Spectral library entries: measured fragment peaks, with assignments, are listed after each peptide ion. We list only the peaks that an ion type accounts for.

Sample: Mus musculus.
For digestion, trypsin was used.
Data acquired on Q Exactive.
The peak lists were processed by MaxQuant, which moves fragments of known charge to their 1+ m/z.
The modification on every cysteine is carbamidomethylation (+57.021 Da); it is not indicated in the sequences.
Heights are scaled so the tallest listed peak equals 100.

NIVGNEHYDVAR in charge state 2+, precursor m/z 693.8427
110.072 100 imm H
136.076 22 imm Y
175.119 70 y1
200.140 48 a2
228.136 10 b2
345.224 27 y3
460.253 9 y4
627.316 9 b6
760.376 12 y6
1060.462 68 y9
1159.538 18 y10
Certainty: 98%